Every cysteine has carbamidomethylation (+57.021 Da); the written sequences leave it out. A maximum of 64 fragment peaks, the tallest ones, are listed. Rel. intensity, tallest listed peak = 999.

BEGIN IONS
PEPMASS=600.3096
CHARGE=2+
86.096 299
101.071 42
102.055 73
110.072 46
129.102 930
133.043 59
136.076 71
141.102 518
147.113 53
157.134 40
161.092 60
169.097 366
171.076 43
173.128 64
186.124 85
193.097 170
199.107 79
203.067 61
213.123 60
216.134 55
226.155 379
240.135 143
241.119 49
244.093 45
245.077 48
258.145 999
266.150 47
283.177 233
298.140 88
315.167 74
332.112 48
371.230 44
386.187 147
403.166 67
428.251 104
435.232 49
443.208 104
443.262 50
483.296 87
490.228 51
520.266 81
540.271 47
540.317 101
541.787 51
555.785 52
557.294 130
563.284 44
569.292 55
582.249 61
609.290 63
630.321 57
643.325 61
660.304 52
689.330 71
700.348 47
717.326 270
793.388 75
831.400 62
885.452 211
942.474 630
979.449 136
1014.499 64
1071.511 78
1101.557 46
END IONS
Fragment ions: 86.10: L/I immonium; 102.06: E immonium; 129.10: y1-H2O; 147.11: y1; 226.16: y2-H2O; 240.14: b2-H2O; 241.12: b2-NH3; 258.15: b2; 371.23: b3; 700.35: y5; 942.47: y7; 1071.51: y8
Peptide: KEIEKT[+79.9663]FPK
Probability correct: 99%
Other candidates: none
Modifications: phosphorylation on T6
Precursor mass error: +4.0 ppm
Matched intensity: 43%
Order taken from the database: K5-P8

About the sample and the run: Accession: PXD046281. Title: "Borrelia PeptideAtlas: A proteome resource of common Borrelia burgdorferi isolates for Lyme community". The analysed material came from Borreliella burgdorferi. Proteome resource for common Borrelia burgdorferi isolates, built from total proteome, secretome and membrane proteome datasets of laboratory and infective isolates grown under different conditions. These runs cover B31 in stationary phase, surface-biotinylated membrane proteome of B31-5A4, and a high pH fractionated total proteome of B31-5A4. Sample details: run type: fraction series; strain: B31-5A4; extract: total proteome, high pH reversed-phase fractionation; fraction: fraction 7.